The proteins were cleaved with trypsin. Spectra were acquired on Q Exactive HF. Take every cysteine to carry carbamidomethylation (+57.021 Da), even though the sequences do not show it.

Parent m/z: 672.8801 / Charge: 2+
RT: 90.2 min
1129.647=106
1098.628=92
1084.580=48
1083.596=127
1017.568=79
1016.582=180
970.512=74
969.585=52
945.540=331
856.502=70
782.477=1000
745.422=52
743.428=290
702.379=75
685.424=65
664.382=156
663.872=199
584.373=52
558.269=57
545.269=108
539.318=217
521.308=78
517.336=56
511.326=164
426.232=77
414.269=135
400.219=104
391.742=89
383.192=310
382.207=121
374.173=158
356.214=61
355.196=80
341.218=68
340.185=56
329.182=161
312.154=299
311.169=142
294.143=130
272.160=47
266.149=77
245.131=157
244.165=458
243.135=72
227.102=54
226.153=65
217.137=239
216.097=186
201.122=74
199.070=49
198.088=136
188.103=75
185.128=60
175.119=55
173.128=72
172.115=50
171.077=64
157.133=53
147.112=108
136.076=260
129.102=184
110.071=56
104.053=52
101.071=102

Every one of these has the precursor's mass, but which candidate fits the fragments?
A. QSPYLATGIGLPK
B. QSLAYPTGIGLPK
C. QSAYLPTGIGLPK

Option B. Per candidate, the matched b and y ions number 7 for A, 12 for B and 9 for C.

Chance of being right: 99%
Annotated peaks: 147.11 y1, 244.17 y2, 414.27 y4, 584.37 y6, 685.42 y7, 782.48 y8, 391.74 y8++, 945.54 y9, 1016.58 y10, 216.10 b2, 329.18 b3, 400.22 b4, 129.10 y1-H2O, 226.15 y2-H2O, 198.09 b2-H2O, 199.07 b2-NH3, 311.17 b3-H2O, 312.15 b3-NH3, 382.21 b4-H2O, 383.19 b4-NH3, 545.27 b5-H2O, 101.07 a1, 188.10 a2, 663.87 p-H2O++, 157.13 internal-LA-CO, 173.13 internal-SL-CO, 185.13 internal-LA, 201.12 internal-SL, 272.16 internal-SLA, 341.22 internal-GIGL, 426.23 internal-PTGIG, 539.32 internal-PTGIGL, 136.08 imm(Y)